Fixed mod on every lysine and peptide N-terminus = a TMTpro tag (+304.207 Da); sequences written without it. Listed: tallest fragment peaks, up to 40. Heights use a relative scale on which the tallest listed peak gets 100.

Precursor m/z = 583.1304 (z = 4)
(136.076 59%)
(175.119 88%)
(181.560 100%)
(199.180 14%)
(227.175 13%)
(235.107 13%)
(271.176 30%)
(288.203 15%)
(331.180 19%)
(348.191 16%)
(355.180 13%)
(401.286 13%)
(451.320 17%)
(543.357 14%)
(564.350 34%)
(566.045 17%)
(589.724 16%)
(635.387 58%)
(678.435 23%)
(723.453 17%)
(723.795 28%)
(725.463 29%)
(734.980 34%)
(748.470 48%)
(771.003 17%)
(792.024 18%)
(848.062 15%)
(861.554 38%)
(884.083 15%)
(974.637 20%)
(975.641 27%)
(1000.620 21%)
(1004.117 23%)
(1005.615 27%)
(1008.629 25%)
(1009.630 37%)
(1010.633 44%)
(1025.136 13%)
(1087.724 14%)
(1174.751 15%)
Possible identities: {"RVYKSLLLLAYLIR": "high, 99%"}
Modifications: only the fixed ones
Calculated monoisotopic mass: 2328.4906 Da
Matched intensity: 54%
Bonds covered: 11 of 13
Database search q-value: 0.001
Organism: Homo sapiens
Precursor neutral mass: 2328.492 Da
Assigned peaks: 175.119: y1, 136.076: Imm-Y, 635.387: y5, 748.470: y6, 861.554: y7, 564.350: y4, 734.980: b7++, 271.176: y2-NH3, 678.435: b6++, 974.637: y8, 723.453: b3, 348.191: internal-LAY, 1174.751: y10, 848.062: b9++, 288.203: y2, 199.180: internal-LL-CO, 1087.724: y9, 543.357: b2-NH3, 401.286: y3, 227.175: internal-LL, 235.107: internal-AY

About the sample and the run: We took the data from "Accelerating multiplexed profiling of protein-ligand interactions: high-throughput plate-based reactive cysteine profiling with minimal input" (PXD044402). Species of origin: Homo sapiens. HEK293T lysate (10–20 µg) treated with compounds (50 µM, 1 h), DBIA probe labelling, SP3 one-pot digestion (Lys-C/trypsin), TMT 18-plex labelling, streptavidin enrichment of probe-labelled cysteine peptides, fractionation, Orbitrap Eclipse LC-MS/MS. The protease here was trypsin. Spectra were recorded on Orbitrap Eclipse using HCD fragmentation.